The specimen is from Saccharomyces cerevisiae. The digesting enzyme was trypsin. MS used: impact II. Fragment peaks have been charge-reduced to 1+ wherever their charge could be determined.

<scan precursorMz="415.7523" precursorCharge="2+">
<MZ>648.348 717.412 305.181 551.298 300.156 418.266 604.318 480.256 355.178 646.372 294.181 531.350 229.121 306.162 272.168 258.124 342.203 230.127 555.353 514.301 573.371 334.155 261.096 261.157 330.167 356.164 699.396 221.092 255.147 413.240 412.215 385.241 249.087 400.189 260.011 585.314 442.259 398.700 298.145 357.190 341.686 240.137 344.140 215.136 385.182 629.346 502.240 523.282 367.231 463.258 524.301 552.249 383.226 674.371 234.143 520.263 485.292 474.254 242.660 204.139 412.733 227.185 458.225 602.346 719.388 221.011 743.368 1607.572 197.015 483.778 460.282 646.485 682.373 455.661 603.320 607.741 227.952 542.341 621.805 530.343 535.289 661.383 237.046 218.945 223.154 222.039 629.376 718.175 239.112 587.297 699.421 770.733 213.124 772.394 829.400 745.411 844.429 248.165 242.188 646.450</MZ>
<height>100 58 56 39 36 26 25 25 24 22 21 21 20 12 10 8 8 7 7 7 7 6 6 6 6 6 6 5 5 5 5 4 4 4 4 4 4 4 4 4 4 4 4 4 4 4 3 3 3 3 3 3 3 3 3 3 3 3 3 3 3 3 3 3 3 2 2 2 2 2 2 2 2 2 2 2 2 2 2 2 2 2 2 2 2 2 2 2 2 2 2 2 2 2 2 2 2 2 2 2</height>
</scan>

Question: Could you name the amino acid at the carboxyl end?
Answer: Lysine, symbol K.

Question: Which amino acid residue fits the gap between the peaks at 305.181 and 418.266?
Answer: The distance between the peaks is 113.085, which fits the residue mass of leucine or isoleucine (L/I), 113.084.

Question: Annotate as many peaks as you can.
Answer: y3 305.181 | y4 418.266 | y5 531.350 | y6 646.372 | y7 717.412 | b3 300.156 | b4 413.240 | y6-NH3 629.346 | y7-H2O 699.396 | internal DLL 342.203

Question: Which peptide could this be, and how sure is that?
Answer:
- IADLLTGK: very strong, 98%

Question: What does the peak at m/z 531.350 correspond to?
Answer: The m/z 531.350 peak is y5, meaning the last 5 residues (LLTGK), charge 1+.

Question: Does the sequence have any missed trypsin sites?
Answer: No.

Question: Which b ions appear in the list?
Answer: b3 and b4.

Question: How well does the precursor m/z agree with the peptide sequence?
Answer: Theoretical m/z 415.7527; mass error -1.0 ppm.